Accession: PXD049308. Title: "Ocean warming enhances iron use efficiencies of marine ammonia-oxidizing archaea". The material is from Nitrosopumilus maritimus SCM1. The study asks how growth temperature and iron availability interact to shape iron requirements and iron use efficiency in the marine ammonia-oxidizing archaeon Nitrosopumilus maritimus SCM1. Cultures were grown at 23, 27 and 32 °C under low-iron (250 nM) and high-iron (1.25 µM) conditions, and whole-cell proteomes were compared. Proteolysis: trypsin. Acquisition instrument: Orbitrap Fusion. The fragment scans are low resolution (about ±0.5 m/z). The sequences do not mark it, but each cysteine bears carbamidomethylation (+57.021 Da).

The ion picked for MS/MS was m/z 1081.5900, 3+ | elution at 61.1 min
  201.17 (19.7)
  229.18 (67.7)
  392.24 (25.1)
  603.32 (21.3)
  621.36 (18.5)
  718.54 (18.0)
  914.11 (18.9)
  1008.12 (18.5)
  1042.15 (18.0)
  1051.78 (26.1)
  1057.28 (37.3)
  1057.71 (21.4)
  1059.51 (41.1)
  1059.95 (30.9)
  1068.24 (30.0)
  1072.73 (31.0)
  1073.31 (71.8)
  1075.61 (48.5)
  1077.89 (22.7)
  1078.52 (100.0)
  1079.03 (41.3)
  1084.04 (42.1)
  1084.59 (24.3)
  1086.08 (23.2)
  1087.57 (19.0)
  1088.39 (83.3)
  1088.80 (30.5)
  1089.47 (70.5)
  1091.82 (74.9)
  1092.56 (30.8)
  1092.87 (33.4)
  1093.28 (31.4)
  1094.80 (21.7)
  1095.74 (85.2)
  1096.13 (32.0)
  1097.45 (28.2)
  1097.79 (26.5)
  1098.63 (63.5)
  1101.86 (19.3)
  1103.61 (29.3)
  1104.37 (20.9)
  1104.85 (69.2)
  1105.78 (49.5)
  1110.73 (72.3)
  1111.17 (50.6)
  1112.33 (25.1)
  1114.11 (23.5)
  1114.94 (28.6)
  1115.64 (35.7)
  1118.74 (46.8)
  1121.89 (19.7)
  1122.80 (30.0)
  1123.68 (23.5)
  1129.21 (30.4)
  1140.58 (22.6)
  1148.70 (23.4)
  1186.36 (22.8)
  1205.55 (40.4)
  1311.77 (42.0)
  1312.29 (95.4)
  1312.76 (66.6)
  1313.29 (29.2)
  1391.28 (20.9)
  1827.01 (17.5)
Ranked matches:
* DLYAGTPVSLIVTSPNGSIVAIDQITVGADKK (about even)
Precursor neutral mass: 3241.748 Da
Explained peaks:
  201.17 a2
  229.18 b2
  392.24 b3
  603.32 b6-H2O
  621.36 b6
  718.54 y7
  1057.28 y21++
  1075.61 precursor-H2O+++
  1114.11 y22++
  1311.77 y26++
  1312.76 b13-H2O